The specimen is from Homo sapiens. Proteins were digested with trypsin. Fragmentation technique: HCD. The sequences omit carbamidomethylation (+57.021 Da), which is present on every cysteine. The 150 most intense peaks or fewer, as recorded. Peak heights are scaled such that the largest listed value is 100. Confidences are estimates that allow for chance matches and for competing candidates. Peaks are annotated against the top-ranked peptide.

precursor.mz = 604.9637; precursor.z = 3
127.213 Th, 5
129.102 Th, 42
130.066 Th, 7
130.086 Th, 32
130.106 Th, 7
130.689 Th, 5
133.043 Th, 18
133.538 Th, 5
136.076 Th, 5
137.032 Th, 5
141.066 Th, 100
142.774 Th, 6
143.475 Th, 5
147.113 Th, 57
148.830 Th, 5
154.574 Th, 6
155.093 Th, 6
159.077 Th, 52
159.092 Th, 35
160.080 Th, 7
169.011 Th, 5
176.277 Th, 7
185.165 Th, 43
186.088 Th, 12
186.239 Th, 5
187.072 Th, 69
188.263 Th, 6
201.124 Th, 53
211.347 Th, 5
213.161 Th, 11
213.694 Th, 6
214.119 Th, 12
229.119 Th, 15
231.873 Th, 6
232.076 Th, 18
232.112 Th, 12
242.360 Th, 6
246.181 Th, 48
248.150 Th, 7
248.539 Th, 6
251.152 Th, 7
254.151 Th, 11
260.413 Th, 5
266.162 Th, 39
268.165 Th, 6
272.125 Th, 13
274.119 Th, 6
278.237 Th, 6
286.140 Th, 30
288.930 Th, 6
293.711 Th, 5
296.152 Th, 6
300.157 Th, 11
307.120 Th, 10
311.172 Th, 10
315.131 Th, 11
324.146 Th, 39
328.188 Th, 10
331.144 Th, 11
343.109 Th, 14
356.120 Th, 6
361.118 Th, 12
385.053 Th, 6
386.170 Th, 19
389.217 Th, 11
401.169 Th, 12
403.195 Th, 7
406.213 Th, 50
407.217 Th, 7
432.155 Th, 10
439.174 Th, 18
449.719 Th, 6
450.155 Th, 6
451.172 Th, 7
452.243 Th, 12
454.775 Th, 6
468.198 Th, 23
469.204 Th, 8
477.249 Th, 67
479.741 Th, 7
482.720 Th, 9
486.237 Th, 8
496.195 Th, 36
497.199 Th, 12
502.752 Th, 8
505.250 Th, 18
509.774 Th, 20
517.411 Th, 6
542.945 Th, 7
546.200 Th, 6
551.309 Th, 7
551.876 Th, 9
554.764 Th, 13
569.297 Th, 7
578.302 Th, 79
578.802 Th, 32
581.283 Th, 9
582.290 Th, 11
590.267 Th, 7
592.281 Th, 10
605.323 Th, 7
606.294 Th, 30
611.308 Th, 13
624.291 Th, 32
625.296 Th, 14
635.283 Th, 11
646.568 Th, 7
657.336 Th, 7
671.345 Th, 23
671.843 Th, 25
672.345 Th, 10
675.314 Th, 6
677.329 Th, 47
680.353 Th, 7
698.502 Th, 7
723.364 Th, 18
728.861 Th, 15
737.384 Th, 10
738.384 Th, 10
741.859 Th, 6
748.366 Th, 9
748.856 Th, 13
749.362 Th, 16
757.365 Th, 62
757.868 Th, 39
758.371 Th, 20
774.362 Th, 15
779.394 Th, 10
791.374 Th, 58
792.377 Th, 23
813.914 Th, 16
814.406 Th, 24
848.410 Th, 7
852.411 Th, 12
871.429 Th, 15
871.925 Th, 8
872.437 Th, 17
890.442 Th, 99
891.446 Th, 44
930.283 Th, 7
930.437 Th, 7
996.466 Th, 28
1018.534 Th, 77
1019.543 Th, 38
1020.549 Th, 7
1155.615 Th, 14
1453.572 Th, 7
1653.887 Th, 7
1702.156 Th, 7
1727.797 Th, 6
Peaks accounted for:
ion	m/z
y1 +K	147.113
y2 +V	246.181
y3 +C	406.213
y4 +A	477.249
y6 +AE	677.329
y7 +N	791.374
y8 +V	890.442
y9 +K	1018.534
y9 2+	509.774
y10 2+ +H	578.302
y11 2+ +W	671.345
y12 2+ +D	728.861
y13 2+ +G	757.365
y13 3+	505.250
y14 2+ +L	813.914
y14 3+	542.945
y15 2+ +D	871.429
y15 3+	581.283
b2 +AD	187.072
b3 +L	300.157
y1-H2O	129.102
y1-NH3	130.086
y8-H2O	872.437
y10-H2O 2+	569.297
y13-H2O 2+	748.366
y13-NH3 2+	748.856
b9-H2O 2+	502.752
a2	159.077
internal NA	186.088
internal DL-CO	201.124
internal VN	214.119
internal DL	229.119
internal AC	232.076
internal HK	266.162
internal AEA	272.125
internal DLG	286.140
internal WH-CO	296.152
internal NAE	315.131
internal WH	324.146
internal ACV	331.144
internal EAC-H2O	343.109
internal EAC	361.118
internal NAEA	386.170
internal DLGD	401.169
internal AEAC	432.155
internal DWH	439.174
internal WHK	452.243
internal GDWH	496.195
internal WHKV	551.309
imm(C(cam))	133.043
imm(W)	159.092
y1-H2O M+1	130.106
a2 M+1	160.080
y3 M+1	407.217
internal GDWH M+1	497.199
y10 2+ M+1	578.802
y11 2+ M+1	671.843
y11 2+ M+2	672.345
y13-NH3 2+ M+1	749.362
y13 2+ M+1	757.868
y13 2+ M+2	758.371
y7 M+1	792.377
y15 2+ M+1	871.925
y8 M+1	891.446
y9 M+1	1019.543
y9 M+2	1020.549
Interpretation: ADLGDWHKVNAEACVK (99%)
Modifications: only the fixed ones
Chemical formula: C78H121N23O25S
Share of listed intensity explained: 67%
Cleavages seen: 14 of 15
From protein: Titin (TTN, Q8WZ42)
Position in protein: 29222-29237
Taxon: Homo sapiens
Observed mass: 1811.869 Da
Order taken from the database: A11-E12